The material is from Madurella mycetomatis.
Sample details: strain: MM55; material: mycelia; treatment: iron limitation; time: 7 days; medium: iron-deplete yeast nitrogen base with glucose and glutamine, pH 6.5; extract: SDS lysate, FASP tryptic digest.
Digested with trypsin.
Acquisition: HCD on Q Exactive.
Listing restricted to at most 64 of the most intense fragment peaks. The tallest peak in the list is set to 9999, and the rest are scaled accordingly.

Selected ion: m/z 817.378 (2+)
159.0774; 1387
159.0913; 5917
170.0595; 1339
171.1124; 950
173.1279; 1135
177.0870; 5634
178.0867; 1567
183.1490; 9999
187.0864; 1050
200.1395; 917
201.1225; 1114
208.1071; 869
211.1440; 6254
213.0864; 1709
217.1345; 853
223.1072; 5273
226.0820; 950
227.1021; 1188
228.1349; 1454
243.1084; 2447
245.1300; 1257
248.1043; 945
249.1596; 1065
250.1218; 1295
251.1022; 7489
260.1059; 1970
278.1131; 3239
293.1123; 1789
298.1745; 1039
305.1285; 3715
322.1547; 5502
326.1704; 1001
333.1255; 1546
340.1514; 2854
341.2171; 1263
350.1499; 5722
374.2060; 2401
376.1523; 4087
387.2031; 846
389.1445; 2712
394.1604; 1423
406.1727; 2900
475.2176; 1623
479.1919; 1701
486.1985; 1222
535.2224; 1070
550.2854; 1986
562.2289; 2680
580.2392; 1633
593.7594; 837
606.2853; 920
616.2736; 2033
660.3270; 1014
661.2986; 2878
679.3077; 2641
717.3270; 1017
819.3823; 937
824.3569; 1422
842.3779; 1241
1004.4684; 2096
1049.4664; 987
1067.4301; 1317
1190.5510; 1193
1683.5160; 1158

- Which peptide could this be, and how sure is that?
  WYETVYNQPIYSA (prob. 0.99)

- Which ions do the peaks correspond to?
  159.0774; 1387 y2-H2O
159.0913; 5917 imm(W)
170.0595; 1339 ?
171.1124; 950 ?
173.1279; 1135 ?
177.0870; 5634 y2
178.0867; 1567 ?
183.1490; 9999 ?
187.0864; 1050 ?
200.1395; 917 ?
201.1225; 1114 ?
208.1071; 869 ?
211.1440; 6254 ?
213.0864; 1709 ?
217.1345; 853 ?
223.1072; 5273 ?
226.0820; 950 ?
227.1021; 1188 ?
228.1349; 1454 ?
243.1084; 2447 ?
245.1300; 1257 ?
248.1043; 945 ?
249.1596; 1065 ?
250.1218; 1295 ?
251.1022; 7489 ?
260.1059; 1970 ?
278.1131; 3239 ?
293.1123; 1789 ?
298.1745; 1039 ?
305.1285; 3715 ?
322.1547; 5502 a2
326.1704; 1001 ?
333.1255; 1546 ?
340.1514; 2854 y3
341.2171; 1263 ?
350.1499; 5722 b2
374.2060; 2401 internal PIY
376.1523; 4087 internal YET-H2O
387.2031; 846 ?
389.1445; 2712 ?
394.1604; 1423 internal YET
406.1727; 2900 internal YNQ
475.2176; 1623 ?
479.1919; 1701 b3
486.1985; 1222 ?
535.2224; 1070 ?
550.2854; 1986 y5
562.2289; 2680 b4-H2O
580.2392; 1633 b4
593.7594; 837 ?
606.2853; 920 ?
616.2736; 2033 ?
660.3270; 1014 ?
661.2986; 2878 b5-H2O
679.3077; 2641 b5
717.3270; 1017 ?
819.3823; 937 ?
824.3569; 1422 b6-H2O
842.3779; 1241 b6
1004.4684; 2096 ?
1049.4664; 987 ?
1067.4301; 1317 ?
1190.5510; 1193 ?
1683.5160; 1158 ?

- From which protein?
  Elongation factor 1-gamma 1 (MMYC01_204766, A0A175W7C5), residues 188 to 200.

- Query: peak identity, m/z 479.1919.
  m/z 479.1919 is due to b3, that is, the first 3 residues (WYE), charge 1+.